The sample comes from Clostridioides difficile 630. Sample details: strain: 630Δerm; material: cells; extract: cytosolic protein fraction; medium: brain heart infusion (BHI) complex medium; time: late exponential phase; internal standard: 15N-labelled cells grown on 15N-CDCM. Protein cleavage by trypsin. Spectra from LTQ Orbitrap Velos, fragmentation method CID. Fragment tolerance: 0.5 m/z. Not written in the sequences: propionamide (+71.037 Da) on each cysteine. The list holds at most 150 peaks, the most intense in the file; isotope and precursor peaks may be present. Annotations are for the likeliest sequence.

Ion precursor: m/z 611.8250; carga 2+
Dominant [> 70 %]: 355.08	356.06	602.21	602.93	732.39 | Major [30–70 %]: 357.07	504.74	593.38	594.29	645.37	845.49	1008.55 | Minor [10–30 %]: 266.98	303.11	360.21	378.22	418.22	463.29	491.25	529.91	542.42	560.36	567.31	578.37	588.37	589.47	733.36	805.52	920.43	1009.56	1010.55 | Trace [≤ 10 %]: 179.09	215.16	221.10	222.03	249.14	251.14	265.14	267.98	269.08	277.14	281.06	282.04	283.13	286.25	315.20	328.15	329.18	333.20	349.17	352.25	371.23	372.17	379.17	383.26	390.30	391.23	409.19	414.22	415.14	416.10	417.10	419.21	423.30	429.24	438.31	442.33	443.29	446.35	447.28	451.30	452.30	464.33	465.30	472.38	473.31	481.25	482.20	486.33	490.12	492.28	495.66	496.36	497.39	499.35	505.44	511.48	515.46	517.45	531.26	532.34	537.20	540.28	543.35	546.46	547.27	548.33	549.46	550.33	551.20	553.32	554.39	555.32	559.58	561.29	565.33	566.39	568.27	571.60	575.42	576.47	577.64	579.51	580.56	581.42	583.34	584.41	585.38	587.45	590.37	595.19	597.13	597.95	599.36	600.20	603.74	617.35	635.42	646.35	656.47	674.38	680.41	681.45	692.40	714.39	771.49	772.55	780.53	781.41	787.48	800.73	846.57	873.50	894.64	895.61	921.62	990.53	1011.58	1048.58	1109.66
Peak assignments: 303.11 (y(2)), 418.22 (y(3)), 531.26 (y(4)), 588.37 (y(5)), 645.37 (y(6)), 732.39 (y(7)), 845.49 (y(8)), 1008.55 (y(9)), 504.74 (y(9)++), 1109.66 (y(10)), 555.32 (y(10)++), 215.16 (b(2)), 378.22 (b(3)), 491.25 (b(4)), 578.37 (b(5)), 635.42 (b(6)), 692.40 (b(7)), 805.52 (b(8)), 920.43 (b(9)), 1048.58 (b(10)), 714.39 (y(7)-H2O), 990.53 (y(9)-H2O), 360.21 (b(3)-H2O), 560.36 (b(5)-H2O), 617.35 (b(6)-H2O), 674.38 (b(7)-H2O), 787.48 (b(8)-H2O), 463.29 (a(4)), 602.93 (precursor-H2O++), 379.17 (b(3) iso1), 419.21 (y(3) iso1), 492.28 (b(4) iso1), 561.29 (b(5)-H2O iso1), 579.51 (b(5) iso1), 589.47 (y(5) iso1), 646.35 (y(6) iso1), 733.36 (y(7) iso1), 846.57 (y(8) iso1), 921.62 (b(9) iso1), 1009.56 (y(9) iso1)
Leading candidate: ITYLSGGIDQR
Reliability: very strong
Modifications: none; Calculated monoisotopic mass: 1221.6354 Da; Matched intensity: 43%; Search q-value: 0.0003; Observed mass: 1221.635 Da